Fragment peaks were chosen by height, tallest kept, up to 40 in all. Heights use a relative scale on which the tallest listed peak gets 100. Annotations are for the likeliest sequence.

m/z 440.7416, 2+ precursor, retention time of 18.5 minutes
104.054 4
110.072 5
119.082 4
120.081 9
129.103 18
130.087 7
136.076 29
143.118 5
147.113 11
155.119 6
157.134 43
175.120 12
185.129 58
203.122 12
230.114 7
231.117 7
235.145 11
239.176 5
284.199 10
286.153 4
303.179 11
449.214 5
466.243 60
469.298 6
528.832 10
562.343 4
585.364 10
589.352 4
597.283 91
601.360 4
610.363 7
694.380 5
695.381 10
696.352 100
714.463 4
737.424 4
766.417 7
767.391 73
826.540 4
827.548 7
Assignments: 696.352 -> y6, 597.283 -> y5, 767.391 -> y7, 466.243 -> y4, 185.129 -> b2, 157.134 -> a2, 136.076 -> Y immonium, 203.122 -> int(VM-CO), 175.120 -> y1, 303.179 -> y3, 284.199 -> b3, 231.117 -> int(VM), 449.214 -> y4-NH3, 286.153 -> y3-NH3, 104.054 -> M immonium
Leading candidate: IAVMYAGR
Match confidence: very high
PTMs: none; Elemental formula: C39H65N11O10S; Theoretical neutral mass: 879.4637 Da; Precursor mass error: +5.7 ppm; Backbone bonds with an ion: 6 of 7; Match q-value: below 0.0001; Source protein: Oligopeptide/dipeptide ABC transporter, ATP-binding protein (DVU_0166, Q72FP7); Residues: 225-232

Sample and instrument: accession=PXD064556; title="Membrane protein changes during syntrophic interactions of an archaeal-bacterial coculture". The study covers Nitratidesulfovibrio vulgaris str. Hildenborough and Methanococcus maripaludis S2. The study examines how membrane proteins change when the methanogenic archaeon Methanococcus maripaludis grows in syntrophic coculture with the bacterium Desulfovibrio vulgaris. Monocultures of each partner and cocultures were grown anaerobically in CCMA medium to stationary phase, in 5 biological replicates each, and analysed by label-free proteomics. Sample conditions: material: whole cells; medium: CCMA medium, anaerobic, 37 °C; time: stationary phase. Peptides were generated by digestion with trypsin. Note that the data were acquired on Orbitrap Exploris 480 with HCD fragmentation.